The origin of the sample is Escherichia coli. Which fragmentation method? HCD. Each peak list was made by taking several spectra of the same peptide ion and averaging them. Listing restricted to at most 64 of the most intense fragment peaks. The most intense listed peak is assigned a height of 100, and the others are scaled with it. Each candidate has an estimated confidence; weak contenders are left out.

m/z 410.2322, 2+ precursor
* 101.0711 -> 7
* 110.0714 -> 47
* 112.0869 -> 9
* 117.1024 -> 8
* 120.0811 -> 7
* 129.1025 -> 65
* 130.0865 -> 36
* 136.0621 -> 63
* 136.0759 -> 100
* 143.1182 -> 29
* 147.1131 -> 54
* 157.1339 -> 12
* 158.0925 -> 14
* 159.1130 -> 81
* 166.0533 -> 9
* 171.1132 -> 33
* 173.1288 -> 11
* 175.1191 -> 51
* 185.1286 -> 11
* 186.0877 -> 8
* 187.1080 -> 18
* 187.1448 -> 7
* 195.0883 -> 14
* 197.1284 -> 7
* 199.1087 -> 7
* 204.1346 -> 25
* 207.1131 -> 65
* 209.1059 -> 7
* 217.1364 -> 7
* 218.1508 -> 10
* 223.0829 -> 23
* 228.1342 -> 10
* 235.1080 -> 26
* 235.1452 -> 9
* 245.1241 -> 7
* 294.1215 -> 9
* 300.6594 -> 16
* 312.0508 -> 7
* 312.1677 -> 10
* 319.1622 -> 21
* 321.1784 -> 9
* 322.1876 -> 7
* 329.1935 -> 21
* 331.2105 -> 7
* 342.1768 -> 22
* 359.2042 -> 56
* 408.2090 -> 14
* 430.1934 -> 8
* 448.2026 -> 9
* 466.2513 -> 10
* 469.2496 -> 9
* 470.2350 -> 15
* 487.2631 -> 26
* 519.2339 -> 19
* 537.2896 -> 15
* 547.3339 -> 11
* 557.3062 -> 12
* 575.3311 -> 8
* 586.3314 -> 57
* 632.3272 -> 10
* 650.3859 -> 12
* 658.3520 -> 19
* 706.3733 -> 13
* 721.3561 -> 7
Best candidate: IGGAISSSK [99%]
PTMs: none | Elemental formula: C34H62N10O13 | Calculated mass: 818.4498 Da | Species: Escherichia coli | Order taken from the database: A4-I5
Assigned peaks:
mz,ion
129.1025,y1-H2O
130.0865,y1-NH3
143.1182,a2
147.1131,y1
171.1132,b2
228.1342,b3
321.1784,y3
408.2090,y4
632.3272,y7-NH3
706.3733,y8